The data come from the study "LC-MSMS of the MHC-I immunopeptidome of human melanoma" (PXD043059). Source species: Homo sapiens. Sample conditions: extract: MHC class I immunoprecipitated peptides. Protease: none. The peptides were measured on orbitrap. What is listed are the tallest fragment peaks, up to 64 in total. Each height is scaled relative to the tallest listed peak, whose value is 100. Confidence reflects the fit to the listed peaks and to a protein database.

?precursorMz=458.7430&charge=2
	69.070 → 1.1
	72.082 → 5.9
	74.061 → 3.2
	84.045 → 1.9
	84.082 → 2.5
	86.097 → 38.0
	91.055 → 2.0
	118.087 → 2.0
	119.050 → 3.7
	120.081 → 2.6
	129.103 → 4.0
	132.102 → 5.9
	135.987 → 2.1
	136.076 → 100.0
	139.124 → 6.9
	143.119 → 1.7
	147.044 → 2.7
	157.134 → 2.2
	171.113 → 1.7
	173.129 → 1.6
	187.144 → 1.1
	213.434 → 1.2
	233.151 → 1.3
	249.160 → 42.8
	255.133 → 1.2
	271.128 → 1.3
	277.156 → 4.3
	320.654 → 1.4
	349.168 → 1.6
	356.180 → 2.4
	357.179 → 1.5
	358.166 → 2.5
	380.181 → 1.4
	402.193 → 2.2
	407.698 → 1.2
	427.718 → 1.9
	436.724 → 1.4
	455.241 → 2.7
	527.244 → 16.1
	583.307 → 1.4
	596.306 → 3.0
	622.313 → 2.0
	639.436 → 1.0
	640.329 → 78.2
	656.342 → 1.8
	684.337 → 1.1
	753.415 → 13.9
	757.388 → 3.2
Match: YILEHLE - 0.75; else YIGGAPPEI - 0.05
Different peptides fit this precursor.
Peaks accounted for (top candidate): 84.045 (imm. E-18); 86.097 (imm. L/I); 136.076 (imm. Y); 249.160 (a2); 277.156 (b2); 527.244 (y4); 622.313 (y5-18); 640.329 (y5); 656.342 (b5); 753.415 (y6)